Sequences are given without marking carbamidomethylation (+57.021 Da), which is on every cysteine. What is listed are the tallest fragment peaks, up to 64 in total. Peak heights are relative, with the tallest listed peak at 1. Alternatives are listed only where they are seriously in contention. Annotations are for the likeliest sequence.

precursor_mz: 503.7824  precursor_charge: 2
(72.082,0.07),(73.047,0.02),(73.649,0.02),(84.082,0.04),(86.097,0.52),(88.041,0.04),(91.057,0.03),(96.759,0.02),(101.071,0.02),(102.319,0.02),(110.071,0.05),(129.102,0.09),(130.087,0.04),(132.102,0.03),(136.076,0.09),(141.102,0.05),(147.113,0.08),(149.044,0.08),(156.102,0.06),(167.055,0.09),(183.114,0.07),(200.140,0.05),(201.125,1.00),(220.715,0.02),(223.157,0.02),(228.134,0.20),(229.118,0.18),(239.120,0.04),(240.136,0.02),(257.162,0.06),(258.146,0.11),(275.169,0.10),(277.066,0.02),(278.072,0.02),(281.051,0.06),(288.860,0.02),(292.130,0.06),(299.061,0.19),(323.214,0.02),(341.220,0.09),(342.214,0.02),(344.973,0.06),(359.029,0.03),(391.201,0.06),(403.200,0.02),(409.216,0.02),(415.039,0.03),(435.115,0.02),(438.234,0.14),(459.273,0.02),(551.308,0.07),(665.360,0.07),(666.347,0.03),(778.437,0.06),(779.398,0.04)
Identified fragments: 147.113 -> y1 +K, 275.169 -> y2 +Q, 438.234 -> y3 +Y, 665.360 -> y5 +NL, 778.437 -> y6 +I, 229.118 -> b2 +DI, 129.102 -> y1-18, 130.087 -> y1-17, 257.162 -> y2-18, 258.146 -> y2-17, 88.041 -> a1, 201.125 -> a2, 200.140 -> int IN-28, 228.134 -> int IN, 292.130 -> int YQ, 341.220 -> int IIN, 84.082 -> imm(K-17), 86.097 -> imm(L/I), 101.071 -> imm(Q), 136.076 -> imm(Y)
Proposed peptide: DIINLYQK
P(correct): 99%
Monoisotopic mass: 1005.5495 Da | Matched intensity: 68% | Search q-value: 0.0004 | Species: Streptococcus pneumoniae | Measured neutral mass: 1005.550 Da

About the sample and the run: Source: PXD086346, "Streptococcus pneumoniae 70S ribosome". organism=Streptococcus pneumoniae TIGR4. The study checks for ribosomal protein bL27 and its N-terminal processing in purified 70S ribosomes of Streptococcus pneumoniae. Ribosomes from wild-type TIGR4 are compared with those from a TIGR4 mutant lacking the Prp protease, one run each. Sample details: strain: TIGR4; material: purified 70S ribosome; extract: in-gel trypsin digest, three gel slices. The protein sample was treated with trypsin for digestion. Analysis was carried out on Q Exactive HF.